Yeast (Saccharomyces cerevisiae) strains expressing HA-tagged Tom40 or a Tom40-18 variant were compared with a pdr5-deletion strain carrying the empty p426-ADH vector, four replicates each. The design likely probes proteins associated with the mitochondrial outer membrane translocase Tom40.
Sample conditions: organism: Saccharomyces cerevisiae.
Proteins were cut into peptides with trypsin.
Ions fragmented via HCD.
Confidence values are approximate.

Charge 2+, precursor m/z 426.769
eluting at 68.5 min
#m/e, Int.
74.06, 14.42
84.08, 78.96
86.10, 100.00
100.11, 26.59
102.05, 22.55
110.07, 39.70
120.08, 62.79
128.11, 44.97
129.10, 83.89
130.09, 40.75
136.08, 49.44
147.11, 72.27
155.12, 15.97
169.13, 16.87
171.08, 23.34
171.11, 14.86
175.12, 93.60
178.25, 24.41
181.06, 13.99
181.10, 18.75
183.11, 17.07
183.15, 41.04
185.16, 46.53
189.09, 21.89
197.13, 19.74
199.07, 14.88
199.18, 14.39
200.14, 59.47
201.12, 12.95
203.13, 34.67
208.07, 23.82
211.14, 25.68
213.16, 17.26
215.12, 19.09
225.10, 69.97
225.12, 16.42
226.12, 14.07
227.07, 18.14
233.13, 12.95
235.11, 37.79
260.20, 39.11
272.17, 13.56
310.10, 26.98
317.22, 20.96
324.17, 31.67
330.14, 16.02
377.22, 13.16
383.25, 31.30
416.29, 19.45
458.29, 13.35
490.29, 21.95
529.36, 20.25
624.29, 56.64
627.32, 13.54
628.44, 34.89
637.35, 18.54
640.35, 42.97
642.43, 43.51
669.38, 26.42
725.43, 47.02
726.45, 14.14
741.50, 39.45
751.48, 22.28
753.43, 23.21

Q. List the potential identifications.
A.
#1 SHVIVGLK: 0.99

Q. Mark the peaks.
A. 84.08 = imm(K-NH3), 86.10 = imm(L/I), 110.07 = imm(H), 129.10 = y_1-H2O, 130.09 = y_1-NH3, 147.11 = y_1, 225.10 = b_2, 260.20 = y_2, 317.22 = y_3, 324.17 = b_3, 383.25 = y_7++, 416.29 = y_4, 628.44 = y_6